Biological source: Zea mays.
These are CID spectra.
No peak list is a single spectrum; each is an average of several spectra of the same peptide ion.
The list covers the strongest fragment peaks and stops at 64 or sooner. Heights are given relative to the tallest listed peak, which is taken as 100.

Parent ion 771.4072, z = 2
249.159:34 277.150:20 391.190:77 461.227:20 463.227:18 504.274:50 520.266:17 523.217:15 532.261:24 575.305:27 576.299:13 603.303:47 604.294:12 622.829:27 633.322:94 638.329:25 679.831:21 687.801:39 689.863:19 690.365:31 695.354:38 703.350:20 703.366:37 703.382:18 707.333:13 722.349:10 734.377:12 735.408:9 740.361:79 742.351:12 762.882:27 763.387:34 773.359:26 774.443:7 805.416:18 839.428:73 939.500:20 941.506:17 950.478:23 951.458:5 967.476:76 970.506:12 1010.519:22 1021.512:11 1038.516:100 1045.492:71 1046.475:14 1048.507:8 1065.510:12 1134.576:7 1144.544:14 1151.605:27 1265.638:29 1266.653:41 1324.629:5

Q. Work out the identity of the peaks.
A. y4 461.227 | y5 532.261 | y6 603.303 | y7 740.361 | y8 839.428 | y9 967.476 | y10 1038.516 | y11 1151.605 | y11(2+) 576.299 | y12 1265.638 | y12(2+) 633.322 | y13(2+) 689.863 | b2 277.150 | b3 391.190 | b4 504.274 | b5 575.305 | b6 703.366 | b8 939.500 | b9 1010.519 | b12 1324.629 | y7-18 722.349 | y11-17 1134.576 | a2 249.159 | precursor-17(2+) 762.882 | y13(2+) 13C 690.365 | precursor-17(2+) 13C 763.387 | y12 13C 1266.653

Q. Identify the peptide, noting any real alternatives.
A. YINLAQVHAAENAK
Est. probability: 99%